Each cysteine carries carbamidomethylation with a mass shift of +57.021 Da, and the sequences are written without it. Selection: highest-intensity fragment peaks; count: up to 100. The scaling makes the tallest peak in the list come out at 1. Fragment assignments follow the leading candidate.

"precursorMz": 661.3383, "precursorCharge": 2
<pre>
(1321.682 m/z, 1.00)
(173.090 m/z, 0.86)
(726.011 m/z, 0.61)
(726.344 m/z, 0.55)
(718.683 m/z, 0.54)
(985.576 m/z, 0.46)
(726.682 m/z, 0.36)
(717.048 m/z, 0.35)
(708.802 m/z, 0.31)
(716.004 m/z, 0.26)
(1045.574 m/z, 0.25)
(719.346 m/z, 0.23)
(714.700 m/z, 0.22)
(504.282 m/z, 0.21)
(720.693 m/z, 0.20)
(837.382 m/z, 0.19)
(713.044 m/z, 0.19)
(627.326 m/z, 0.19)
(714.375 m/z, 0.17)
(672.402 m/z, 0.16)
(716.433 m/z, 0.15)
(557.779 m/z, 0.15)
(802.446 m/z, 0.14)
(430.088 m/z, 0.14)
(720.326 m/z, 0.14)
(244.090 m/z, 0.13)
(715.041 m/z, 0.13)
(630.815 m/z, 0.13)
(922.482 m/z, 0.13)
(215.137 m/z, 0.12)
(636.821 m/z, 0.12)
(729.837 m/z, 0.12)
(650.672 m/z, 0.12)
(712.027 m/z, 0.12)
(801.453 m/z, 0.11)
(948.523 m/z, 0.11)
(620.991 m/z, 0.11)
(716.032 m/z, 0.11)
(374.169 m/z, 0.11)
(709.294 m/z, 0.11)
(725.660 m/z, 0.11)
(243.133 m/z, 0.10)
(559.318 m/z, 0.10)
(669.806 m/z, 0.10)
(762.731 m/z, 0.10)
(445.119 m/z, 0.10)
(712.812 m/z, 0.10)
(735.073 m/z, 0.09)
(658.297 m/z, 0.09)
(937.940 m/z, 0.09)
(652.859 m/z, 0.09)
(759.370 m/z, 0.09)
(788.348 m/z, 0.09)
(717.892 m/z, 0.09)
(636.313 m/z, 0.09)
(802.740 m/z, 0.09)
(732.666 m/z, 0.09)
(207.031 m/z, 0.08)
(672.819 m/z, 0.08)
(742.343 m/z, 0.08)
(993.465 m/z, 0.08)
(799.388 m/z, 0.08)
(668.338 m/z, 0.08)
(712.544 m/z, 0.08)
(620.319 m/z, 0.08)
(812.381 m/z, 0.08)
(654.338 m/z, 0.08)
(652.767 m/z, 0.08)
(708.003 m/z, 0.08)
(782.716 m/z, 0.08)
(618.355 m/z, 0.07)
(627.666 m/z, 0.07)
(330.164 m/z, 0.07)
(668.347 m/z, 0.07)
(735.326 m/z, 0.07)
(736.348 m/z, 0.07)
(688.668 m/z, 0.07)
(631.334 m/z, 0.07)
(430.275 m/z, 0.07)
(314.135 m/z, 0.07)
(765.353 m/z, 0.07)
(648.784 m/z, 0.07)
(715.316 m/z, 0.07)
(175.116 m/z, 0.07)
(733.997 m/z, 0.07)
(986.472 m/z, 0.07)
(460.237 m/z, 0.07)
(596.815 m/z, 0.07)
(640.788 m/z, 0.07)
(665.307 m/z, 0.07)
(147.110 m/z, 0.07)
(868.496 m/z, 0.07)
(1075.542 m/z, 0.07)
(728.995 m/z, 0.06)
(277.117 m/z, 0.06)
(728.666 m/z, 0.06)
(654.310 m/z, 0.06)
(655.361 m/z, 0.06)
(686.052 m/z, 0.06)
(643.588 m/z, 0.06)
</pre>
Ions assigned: 175.116 is y1; 430.275 is y4; 559.318 is y5; 672.402 is y6; 801.453 is y7; 948.523 is y8; 1045.574 is y9; 596.815 is y10²⁺; 277.117 is b2; 374.169 is b3; 1321.682 is precursor
Match: EFPFEIEGVVR [very likely]
Cleavages seen: 8 of 10 | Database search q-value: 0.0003 | Species: Cuniculiplasma divulgatum | Precursor neutral mass: 1320.662 Da | Residues the ladder does not order: G8-V10

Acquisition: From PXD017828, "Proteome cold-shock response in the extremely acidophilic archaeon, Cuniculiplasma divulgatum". Derived from Cuniculiplasma divulgatum. Conditions of this sample: strain: S5 (JCM 30642T); material: cells; medium: modified DSMZ medium 88. Protease for the digest: trypsin.